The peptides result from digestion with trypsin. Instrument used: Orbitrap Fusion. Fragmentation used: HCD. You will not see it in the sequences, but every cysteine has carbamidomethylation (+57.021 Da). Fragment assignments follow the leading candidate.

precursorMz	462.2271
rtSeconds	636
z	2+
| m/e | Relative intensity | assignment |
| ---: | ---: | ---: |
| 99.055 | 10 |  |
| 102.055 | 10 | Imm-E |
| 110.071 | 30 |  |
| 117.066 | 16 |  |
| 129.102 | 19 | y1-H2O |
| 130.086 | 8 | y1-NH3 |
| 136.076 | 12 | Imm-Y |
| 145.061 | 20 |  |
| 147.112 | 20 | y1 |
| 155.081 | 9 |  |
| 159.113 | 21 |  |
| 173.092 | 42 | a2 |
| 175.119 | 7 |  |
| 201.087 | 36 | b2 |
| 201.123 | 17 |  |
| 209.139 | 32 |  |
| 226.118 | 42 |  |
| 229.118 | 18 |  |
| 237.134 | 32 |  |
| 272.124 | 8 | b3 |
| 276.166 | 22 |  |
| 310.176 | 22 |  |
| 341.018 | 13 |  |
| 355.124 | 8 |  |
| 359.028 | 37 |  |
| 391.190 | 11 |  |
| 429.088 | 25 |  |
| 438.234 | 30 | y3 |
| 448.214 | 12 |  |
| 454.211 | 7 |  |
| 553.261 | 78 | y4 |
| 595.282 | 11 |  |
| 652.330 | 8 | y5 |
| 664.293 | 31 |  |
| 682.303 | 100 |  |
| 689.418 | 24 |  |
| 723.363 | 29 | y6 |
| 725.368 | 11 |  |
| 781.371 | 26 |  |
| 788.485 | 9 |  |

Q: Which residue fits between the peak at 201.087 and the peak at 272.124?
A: Delta = 71.037; match: alanine (A) (residue mass 71.037).

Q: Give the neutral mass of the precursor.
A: Take the m/z, subtract 1.00728, multiply what remains by 2, and you get 922.440 Da.

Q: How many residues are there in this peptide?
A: 8 residues long.

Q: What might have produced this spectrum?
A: AEAVDYQK
Conf.: 98%
Competing matches: none

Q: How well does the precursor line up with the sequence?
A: theoretical_mz=462.2271; error=0.0 ppm.

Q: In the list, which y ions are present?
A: y1, y3, y4, y5 and y6.

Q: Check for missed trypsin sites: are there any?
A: No missed cleavages.